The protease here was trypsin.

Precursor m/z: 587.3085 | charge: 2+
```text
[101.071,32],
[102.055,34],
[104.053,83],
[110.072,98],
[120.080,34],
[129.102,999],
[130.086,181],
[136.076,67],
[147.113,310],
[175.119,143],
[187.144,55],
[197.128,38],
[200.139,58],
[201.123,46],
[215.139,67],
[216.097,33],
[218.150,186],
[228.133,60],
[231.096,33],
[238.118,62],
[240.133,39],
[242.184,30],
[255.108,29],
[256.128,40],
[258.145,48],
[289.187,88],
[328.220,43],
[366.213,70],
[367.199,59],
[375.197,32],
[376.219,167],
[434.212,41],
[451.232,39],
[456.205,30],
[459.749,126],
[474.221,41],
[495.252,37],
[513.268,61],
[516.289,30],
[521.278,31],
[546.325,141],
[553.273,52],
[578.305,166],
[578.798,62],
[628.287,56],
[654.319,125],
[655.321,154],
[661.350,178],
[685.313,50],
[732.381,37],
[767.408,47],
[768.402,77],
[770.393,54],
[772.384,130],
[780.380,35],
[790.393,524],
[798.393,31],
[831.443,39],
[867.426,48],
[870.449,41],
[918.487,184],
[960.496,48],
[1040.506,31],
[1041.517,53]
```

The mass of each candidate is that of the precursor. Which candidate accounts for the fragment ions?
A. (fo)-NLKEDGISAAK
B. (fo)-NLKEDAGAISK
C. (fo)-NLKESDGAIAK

(fo)-NLKEDGISAAK, listed as A. Totals of matched b and y ions: 15 for A, 10 for B and 9 for C.

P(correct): 90%
Assigned peaks:
102.055 → Imm-E
129.102 → y1-18
130.086 → y1-17
147.113 → y1
200.139 → y2-18
201.123 → y2-17
218.150 → y2
228.133 → a2
238.118 → b2-18
240.133 → int(KE-18)
242.184 → int(LK)
256.128 → b2
258.145 → int(KE)
289.187 → y3
366.213 → b3-18
367.199 → b3-17
376.219 → y4
434.212 → b8-18^2
451.232 → y9-17^2
459.749 → y9^2
495.252 → b4-18
513.268 → b4
516.289 → y10^2
546.325 → y6
578.305 → p-18^2
578.798 → p-17^2
628.287 → b5
661.350 → y7
685.313 → b6
772.384 → y8-18
780.380 → b7-18
790.393 → y8
798.393 → b7
867.426 → b8-18
918.487 → y9